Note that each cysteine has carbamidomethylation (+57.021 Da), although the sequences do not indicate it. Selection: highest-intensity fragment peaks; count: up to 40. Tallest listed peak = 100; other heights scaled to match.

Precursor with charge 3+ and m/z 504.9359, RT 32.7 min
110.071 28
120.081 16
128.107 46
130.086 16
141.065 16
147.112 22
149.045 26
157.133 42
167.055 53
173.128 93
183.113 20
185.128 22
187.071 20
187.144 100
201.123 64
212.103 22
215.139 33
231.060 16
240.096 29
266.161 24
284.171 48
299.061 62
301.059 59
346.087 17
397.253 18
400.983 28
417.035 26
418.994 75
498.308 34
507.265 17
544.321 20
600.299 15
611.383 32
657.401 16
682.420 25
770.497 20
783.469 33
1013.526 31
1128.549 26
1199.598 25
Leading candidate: VTIADS[+27.9949]DTALTLHK [fairly confident]
PTMs: formylation on S6; Elemental formula: C65H109N17O24; Theoretical neutral mass: 1511.7831 Da; Precursor mass error: +1.8 ppm; Matched intensity: 62%; Bond coverage: 11 of 13; Observed mass: 1511.786 Da
Annotated peaks: 110.071 = imm. H, 130.086 = y1-NH3, 147.112 = y1, 157.133 = internal IA-CO, 173.128 = a2, 183.113 = b2-H2O, 185.128 = internal IA, 187.071 = internal AD, 187.144 = internal TI-CO, 201.123 = b2, 215.139 = internal TI, 231.060 = internal DS[+27.9949], 266.161 = y2-H2O, 284.171 = y2, 346.087 = internal DS[+27.9949]D, 397.253 = y3, 498.308 = y4, 507.265 = y9++, 600.299 = y11++, 611.383 = y5, 682.420 = y6, 783.469 = y7, 1013.526 = y9, 1128.549 = y10, 1199.598 = y11

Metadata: The peptides result from digestion with trypsin. Fragmentation by HCD; spectra measured on Q Exactive.